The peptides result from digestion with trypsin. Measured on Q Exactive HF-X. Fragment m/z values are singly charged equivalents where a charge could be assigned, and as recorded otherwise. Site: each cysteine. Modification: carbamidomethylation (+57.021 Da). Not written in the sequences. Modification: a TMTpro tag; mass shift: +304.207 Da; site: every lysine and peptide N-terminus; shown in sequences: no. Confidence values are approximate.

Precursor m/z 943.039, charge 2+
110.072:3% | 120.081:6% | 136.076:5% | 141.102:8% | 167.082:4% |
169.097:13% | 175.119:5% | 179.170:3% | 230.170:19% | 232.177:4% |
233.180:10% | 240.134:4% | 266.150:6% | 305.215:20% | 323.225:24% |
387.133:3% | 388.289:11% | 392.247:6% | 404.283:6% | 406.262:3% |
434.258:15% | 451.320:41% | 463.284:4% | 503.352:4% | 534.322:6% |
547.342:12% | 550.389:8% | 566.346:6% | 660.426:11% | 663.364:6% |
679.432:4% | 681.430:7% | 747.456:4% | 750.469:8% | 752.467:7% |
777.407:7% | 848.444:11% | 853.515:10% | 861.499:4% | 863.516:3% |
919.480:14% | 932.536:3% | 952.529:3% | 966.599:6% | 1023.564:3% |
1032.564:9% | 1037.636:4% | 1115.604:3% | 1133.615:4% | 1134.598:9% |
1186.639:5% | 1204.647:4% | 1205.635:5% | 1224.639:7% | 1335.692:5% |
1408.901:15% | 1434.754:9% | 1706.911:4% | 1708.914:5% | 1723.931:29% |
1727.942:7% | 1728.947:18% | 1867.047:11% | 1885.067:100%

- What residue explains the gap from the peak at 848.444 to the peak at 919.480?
  The separation is 71.036, consistent with alanine (A) at residue mass 71.037.

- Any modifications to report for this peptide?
  No, none to report.

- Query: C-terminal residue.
  That is lysine (K).

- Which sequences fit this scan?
  SAAENAALTAMVK
Estimated probability: 99%

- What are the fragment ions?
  {"305.215": "tag ion", "392.247": "b1", "451.320": "y1", "463.284": "b2", "534.322": "b3", "550.389": "y2", "663.364": "b4", "681.430": "y3", "752.467": "y4", "777.407": "b5", "848.444": "b6", "853.515": "y5", "919.480": "b7", "966.599": "y6", "1032.564": "b8", "1037.636": "y7", "1115.604": "b9-H2O", "1133.615": "b9", "1186.639": "b10-H2O", "1204.647": "b10", "1335.692": "b11", "1434.754": "b12", "1885.067": "prec"}

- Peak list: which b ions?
  b1, b2, b3, b4, b5, b6, b7, b8, b9, b10, b11 and b12.

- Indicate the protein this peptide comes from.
  Mannose-binding protein-like (LOC112540368, A0A9F5IUA9), residues 79 to 91.

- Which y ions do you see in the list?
  y1, y2, y3, y4, y5, y6 and y7.

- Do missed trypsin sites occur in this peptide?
  No missed cleavages.